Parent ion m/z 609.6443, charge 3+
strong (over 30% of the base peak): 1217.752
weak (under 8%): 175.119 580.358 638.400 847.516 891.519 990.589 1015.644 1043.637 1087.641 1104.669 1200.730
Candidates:
1. EITLAEHEM[Oxidation]PGLMAIR: 35%
2. EITLAEHEMPGLM[Oxidation]AIR: 25%
Annotation under the best match: {"y1": 175.119}

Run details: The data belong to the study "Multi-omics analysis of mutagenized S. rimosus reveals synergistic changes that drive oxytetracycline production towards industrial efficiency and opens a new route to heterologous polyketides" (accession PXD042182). Sample source (organism): Streptomyces rimosus subsp. rimosus. Peptides were generated by digestion with trypsin. The mass spectrometer was Q Exactive HF. Where isotope peaks gave a fragment's charge, it was converted to its singly charged m/z.